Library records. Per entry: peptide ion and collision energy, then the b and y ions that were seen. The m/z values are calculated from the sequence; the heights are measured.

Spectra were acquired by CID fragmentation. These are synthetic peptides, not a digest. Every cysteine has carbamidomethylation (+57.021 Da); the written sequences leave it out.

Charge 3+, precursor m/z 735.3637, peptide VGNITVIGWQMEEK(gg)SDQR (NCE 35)
271.14: 5 b(3), 303.18: 7 y(2), 374.19: 2 y(5)++, 384.22: 8 b(4), 418.20: 5 y(3), 438.71: 2 y(6)++,
485.27: 4 b(5), 503.23: 4 y(7)++, 505.24: 8 y(4), 568.75: 19 y(8)++, 584.34: 9 b(6), 632.78: 5 y(9)++,
697.42: 22 b(7), 725.82: 23 y(10)++, 747.37: 9 y(5), 754.45: 29 b(8), 810.88: 57 y(12)++, 850.43: 4 b(14)++,
860.41: 26 y(13)++, 876.42: 9 y(6), 893.94: 4 b(15)++, 910.93: 100 y(14)++, 940.53: 2 b(9), 951.46: 10 b(16)++,
967.48: 11 y(15)++, 1005.46: 3 y(7), 1015.49: 12 b(17)++, 1024.50: 6 y(16)++, 1053.01: 5 y(17)++, 1068.58: 2 b(10),
1136.50: 4 y(8)

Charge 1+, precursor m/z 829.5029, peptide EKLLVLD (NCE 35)
247.13: 2 y(2), 258.14: 15 b(2), 371.23: 17 b(3), 459.28: 4 y(4), 484.31: 26 b(4), 572.37: 7 y(5),
583.38: 75 b(5), 696.47: 100 b(6), 700.46: 3 y(6)

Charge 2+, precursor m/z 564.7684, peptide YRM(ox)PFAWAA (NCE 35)
320.17: 1 b(2), 347.17: 6 y(3), 418.21: 2 y(4), 467.21: 3 b(3), 484.73: 14 b(7)++, 520.24: 100 b(8)++,
662.33: 2 y(6), 711.33: 4 b(5), 782.37: 12 b(6), 809.37: 1 y(7), 968.44: 15 b(7)

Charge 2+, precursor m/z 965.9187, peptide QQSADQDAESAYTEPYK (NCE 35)
310.18: 8 y(2), 407.23: 92 y(3), 530.22: 8 b(5), 536.27: 21 y(4), 637.32: 54 y(5), 773.31: 8 b(7),
800.38: 83 y(6), 837.86: 8 y(15)++, 871.42: 42 y(7), 901.89: 8 y(16)++, 958.45: 100 y(8), 1087.49: 50 y(9),
1131.45: 8 b(11), 1158.53: 62 y(10), 1273.56: 67 y(11), 1294.52: 8 b(12), 1401.62: 46 y(12), 1516.64: 25 y(13),
1524.61: 21 b(14), 1587.68: 8 y(14), 1674.71: 29 y(15)

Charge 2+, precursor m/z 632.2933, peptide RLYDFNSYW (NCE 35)
205.10: 28 y(1), 368.16: 17 y(2), 433.26: 4 b(3), 448.72: 2 b(7)++, 455.19: 4 y(3), 530.25: 8 b(8)++,
548.28: 4 b(4), 569.24: 4 y(4), 695.35: 6 b(5), 716.30: 2 y(5), 809.39: 11 b(6), 831.33: 2 y(6),
896.43: 25 b(7), 1059.49: 100 b(8)

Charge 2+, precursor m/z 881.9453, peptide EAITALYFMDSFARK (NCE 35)
303.21: 2 y(2), 314.17: 5 b(3), 374.25: 4 y(3), 415.22: 3 b(4), 486.26: 12 b(5), 501.25: 2 y(8)++,
521.32: 4 y(4), 582.78: 5 y(9)++, 599.34: 11 b(6), 608.35: 70 y(5), 639.32: 5 y(10)++, 674.84: 11 y(11)++,
723.38: 24 y(6), 725.36: 42 y(12)++, 762.40: 12 b(7), 781.91: 29 y(13)++, 808.89: 3 b(14)++, 817.42: 15 y(14)++,
854.42: 42 y(7), 909.47: 9 b(8), 1001.49: 77 y(8), 1040.51: 5 b(9), 1155.54: 17 b(10), 1164.55: 100 y(9),
1242.57: 2 b(11), 1277.63: 43 y(10), 1348.67: 20 y(11), 1449.72: 16 y(12), 1562.80: 1 y(13), 1616.78: 5 b(14)

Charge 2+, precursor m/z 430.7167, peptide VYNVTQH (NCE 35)
156.08: 2 y(1), 263.14: 32 b(2), 377.18: 13 b(3), 381.18: 5 y(6)++, 385.18: 23 y(3), 476.25: 9 b(4),
484.25: 15 y(4), 577.30: 1 b(5), 598.29: 100 y(5), 761.36: 8 y(6)

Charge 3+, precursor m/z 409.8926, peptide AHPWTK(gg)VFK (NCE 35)
147.11: 6 y(1), 209.10: 33 b(2), 246.62: 1 b(4)++, 294.18: 26 y(2), 297.15: 2 b(5)++, 318.20: 5 y(4)++,
368.72: 3 y(5)++, 393.25: 24 y(3), 418.21: 8 b(6)++, 461.76: 2 y(6)++, 467.75: 15 b(7)++, 492.24: 11 b(4),
510.29: 100 y(7)++, 541.28: 20 b(8)++, 578.82: 4 y(8)++, 593.28: 5 b(5), 635.39: 7 y(4), 736.44: 2 y(5)

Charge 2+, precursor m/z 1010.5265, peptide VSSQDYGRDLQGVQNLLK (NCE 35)
373.28: 4 y(3), 402.20: 1 b(4), 487.32: 14 y(4), 517.23: 7 b(5), 561.26: 2 b(10)++, 615.38: 21 y(5),
625.29: 5 b(11)++, 653.80: 8 b(12)++, 670.89: 3 y(12)++, 680.29: 4 b(6), 703.34: 7 b(13)++, 714.45: 6 y(6),
737.31: 3 b(7), 752.42: 100 y(13)++, 767.37: 12 b(14)++, 771.47: 43 y(7), 809.93: 5 y(14)++, 824.39: 25 b(15)++,
873.96: 5 y(15)++, 880.93: 73 b(16)++, 893.41: 18 b(8), 899.53: 9 y(8), 917.48: 13 y(16)++, 937.47: 18 b(17)++,
960.99: 10 y(17)++, 1121.52: 38 b(10), 1127.64: 15 y(10), 1249.58: 96 b(11), 1283.74: 3 y(11), 1306.60: 24 b(12),
1340.76: 13 y(12), 1405.67: 97 b(13), 1503.83: 25 y(13), 1533.73: 35 b(14), 1618.85: 4 y(14), 1647.77: 15 b(15),
1760.86: 23 b(16), 1873.94: 14 b(17)